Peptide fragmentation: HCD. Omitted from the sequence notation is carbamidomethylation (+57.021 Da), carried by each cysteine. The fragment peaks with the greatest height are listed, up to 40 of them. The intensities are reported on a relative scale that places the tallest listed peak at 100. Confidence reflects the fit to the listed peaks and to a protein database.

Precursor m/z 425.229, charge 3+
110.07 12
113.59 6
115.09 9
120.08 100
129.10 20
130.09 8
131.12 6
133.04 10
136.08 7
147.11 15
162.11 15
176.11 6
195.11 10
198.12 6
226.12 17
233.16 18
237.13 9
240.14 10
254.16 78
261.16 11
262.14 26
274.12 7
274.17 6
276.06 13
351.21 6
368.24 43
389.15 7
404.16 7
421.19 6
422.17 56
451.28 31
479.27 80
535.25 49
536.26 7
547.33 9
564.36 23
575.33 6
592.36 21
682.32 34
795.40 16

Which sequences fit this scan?
1. RPPQIFLCDK: 99%

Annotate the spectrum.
[(120.08, "imm(F)"), (129.10, "y1-H2O"), (130.09, "y1-NH3"), (133.04, "imm(C(cam))"), (147.11, "y1"), (176.11, "b3++"), (195.11, "internal-PP"), (198.12, "internal-PQ-CO"), (226.12, "internal-PQ"), (233.16, "internal-IF-CO"), (237.13, "b2-NH3"), (240.14, "b4++"), (254.16, "b2"), (261.16, "internal-IF"), (262.14, "y2"), (274.12, "internal-LC"), (276.06, "internal-CD"), (351.21, "b3"), (389.15, "internal-LCD"), (404.16, "y3-H2O"), (421.19, "internal-FLC"), (422.17, "y3"), (451.28, "a4"), (479.27, "b4"), (535.25, "y4"), (564.36, "a5"), (575.33, "b5-NH3"), (592.36, "b5"), (682.32, "y5"), (795.40, "y6")]

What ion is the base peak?
mz=120.08; ion=imm(F); description=the immonium ion of phenylalanine

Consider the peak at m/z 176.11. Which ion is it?
The signal at m/z 176.11 corresponds to b3++, namely the first 3 residues (RPP), charge 2+.